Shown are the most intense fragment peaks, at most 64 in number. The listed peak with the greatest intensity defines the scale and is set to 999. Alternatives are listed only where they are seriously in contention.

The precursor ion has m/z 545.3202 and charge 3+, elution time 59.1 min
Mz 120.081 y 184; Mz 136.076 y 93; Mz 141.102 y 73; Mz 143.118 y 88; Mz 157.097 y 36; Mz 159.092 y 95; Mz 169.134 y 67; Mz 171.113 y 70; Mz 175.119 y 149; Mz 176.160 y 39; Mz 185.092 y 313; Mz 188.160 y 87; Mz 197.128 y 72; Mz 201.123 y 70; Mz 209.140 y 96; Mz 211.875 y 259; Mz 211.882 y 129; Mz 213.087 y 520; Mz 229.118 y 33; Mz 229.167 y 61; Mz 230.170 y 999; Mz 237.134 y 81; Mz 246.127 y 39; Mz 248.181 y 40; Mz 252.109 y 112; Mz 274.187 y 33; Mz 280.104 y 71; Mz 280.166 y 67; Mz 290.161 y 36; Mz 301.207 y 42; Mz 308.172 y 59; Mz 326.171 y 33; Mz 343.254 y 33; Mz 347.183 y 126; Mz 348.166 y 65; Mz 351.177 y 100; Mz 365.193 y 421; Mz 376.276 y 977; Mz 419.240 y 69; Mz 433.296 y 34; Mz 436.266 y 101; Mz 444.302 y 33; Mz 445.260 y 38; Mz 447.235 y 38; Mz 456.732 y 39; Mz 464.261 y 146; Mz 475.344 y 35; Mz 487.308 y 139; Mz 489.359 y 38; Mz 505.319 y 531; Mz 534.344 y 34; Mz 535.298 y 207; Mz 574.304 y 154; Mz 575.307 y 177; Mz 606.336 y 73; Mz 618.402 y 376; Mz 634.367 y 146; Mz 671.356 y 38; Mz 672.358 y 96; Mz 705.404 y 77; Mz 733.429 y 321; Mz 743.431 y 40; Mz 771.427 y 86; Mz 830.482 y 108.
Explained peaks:
y1+ +K[TMT6plex] 376.276
y2+ +E 505.319
y3+ +L 618.402
y4+ +D 733.429
y5+ +P 830.482
b3+ +LNH 365.193
b4+ +V 464.261
b5+ +A 535.298
b6+ +V 634.367
b7+ +A 705.404
y2-H2O+ 487.308
b3-H2O+ 347.183
b3-NH3+ 348.166
b4-NH3+ 447.235
a4+ 436.266
internal-VA-CO 143.118
internal-VP-CO 169.134
internal-VA 171.113
internal-PD-CO 185.092
internal-VP 197.128
internal-DL-CO 201.123
internal-HV-CO 209.140
internal-PD 213.087
internal-DL 229.118
internal-HV 237.134
internal-NH 252.109
internal-HVA 308.172
internal-PDL 326.171
internal-NHV 351.177
intact tag 230.170
Assignment: LNHVAVAVPDLEK[TMT6plex] (confidence 99%)
Mods: a TMT 6/10/11-plex tag on K13
Theoretical neutral mass: 1632.9402 Da
Share of listed intensity explained: 72%
Bond coverage: 10 of 12
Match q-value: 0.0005
Source protein: Methylmalonyl-CoA epimerase, mitochondrial (Mcee, Q9D1I5)
Protein's organism: Mus musculus
Residues the ladder does not order: L1-H3

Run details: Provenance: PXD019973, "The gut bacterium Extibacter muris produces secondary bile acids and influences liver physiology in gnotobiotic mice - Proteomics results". Origin (species): Mus musculus. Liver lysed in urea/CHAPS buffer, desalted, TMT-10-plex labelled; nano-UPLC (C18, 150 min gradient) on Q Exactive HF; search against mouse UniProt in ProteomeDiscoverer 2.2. The sample: material: liver. Proteolysis: trypsin. Spectra were acquired on Q Exactive HF.